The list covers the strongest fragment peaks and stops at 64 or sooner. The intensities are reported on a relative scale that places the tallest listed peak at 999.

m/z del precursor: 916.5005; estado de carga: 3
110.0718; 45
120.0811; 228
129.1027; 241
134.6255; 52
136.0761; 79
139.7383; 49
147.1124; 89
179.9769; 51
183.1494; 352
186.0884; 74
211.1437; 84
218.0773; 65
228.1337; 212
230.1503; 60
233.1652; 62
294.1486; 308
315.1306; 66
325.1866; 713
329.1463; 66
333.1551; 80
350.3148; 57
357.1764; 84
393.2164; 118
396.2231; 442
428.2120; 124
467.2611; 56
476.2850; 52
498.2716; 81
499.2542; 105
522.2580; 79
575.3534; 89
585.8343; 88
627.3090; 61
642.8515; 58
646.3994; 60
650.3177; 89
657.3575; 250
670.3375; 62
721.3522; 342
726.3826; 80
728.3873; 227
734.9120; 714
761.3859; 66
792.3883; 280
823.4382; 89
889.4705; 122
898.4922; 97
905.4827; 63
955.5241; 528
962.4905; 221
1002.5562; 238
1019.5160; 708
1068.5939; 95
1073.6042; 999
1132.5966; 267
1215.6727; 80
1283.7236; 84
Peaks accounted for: 147.1124 y1 +K, 294.1486 y2 +M(ox), 393.2164 y3 +V, 522.2580 y4 +E, 650.3177 y5 +Q, 721.3522 y6 +A, 792.3883 y7 +A, 905.4827 y8 +L, 962.4905 y9 +G, 1019.5160 y10 +G, 1132.5966 y11 +I, 476.2850 b4, 575.3534 b5 +V, 646.3994 b6 +A, 889.4705 b9 +AGD, 1002.5562 b10 +L, 1073.6042 b11 +A, 585.8343 b12(2+) +P, 1283.7236 b13 +I, 734.9120 b15(2+) +NA, 129.1027 y1-H2O, 230.1503 y2-CH4SO, 657.3575 y6-CH4SO, 728.3873 y7-CH4SO, 898.4922 y9-CH4SO, 955.5241 y10-CH4SO, 1215.6727 y12-CH4SO, 183.1494 internal PI-CO, 186.0884 internal NA, 211.1437 internal PI, 228.1337 internal IN, 315.1306 internal AAGD, 325.1866 internal PIN, 329.1463 internal AQE, 333.1551 internal NAF, 357.1764 internal QEV, 396.2231 internal APIN, 428.2120 internal AQEV, 120.0811 imm. F, 136.0761 imm. Y
Match: KLAYVAAGDLAPINAFIGGLAAQEVM(ox)K - 0.99
Modified residues: oxidation on M26 | Calculated mass: 2746.4728 Da | Error: +2.5 ppm | Matched intensity: 89% | Backbone bonds with an ion: 20 of 26 | Organism: Homo sapiens | Residues the ladder does not order: K1-Y4, A7-D9, N14-A15

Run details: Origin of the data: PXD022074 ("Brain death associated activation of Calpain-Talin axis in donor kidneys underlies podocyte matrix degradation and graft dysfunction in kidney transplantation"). The origin of the sample is Homo sapiens. Sample details: run type: fraction series; material: kidney cortex biopsy, pooled; fraction: gel slice 07. The peptides result from digestion with trypsin. Instrument: Q Exactive HF.